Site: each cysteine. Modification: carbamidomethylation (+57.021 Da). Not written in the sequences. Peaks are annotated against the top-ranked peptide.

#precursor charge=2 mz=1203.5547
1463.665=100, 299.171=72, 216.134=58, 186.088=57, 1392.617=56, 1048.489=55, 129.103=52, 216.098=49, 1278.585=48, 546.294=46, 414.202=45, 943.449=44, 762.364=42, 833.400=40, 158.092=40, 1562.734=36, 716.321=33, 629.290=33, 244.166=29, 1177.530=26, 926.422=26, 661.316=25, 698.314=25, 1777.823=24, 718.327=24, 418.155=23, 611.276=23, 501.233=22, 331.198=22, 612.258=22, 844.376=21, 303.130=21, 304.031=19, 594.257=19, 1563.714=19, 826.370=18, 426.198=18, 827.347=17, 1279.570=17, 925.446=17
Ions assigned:
- a2, 158.09
- b2, 186.09
- SQ internal, 216.10
- SK internal, 216.13
- y2, 244.17
- b3, 299.17
- SQS internal, 303.13
- y3, 331.20
- b4, 414.20
- DSQS internal, 418.16
- b5, 501.23
- y5, 546.29
- b6-18, 611.28
- b6-17, 612.26
- b6, 629.29
- y6, 661.32
- b7-18, 698.31
- b7, 716.32
- y7, 762.36
- b8-18, 826.37
- b8-17, 827.35
- y8, 833.40
- b8, 844.38
- b9-18, 925.45
- b9-17, 926.42
- b9, 943.45
- y10, 1048.49
- y11, 1177.53
- y12, 1278.59
- y13, 1392.62
- y14, 1463.67
- y15, 1562.73
- y17, 1777.82
Match: NALDSQSQVANTESQATDSQSKP
Posterior probability: 0.99
Mods: none; Elemental formula: C95H156N30O43; Calculated mass: 2405.0943 Da; Protein: 50S ribosomal protein L22 (HCBAA847_1268, A0AAI8QGC0); Location: 215-237; Taxon: Helicobacter cinaedi; Precursor neutral mass: 2405.095 Da; Residues the ladder does not order: N1-A2, S14-Q15, S19-Q20, K22-P23

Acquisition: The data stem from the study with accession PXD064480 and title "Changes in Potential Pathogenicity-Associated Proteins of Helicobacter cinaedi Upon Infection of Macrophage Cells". The sample originates from Helicobacter cinaedi CCUG 18818 = ATCC BAA-847. Recorded for this sample: strain: ATCC BAA-847. Enzyme: trypsin. Data acquired on Q Exactive HF.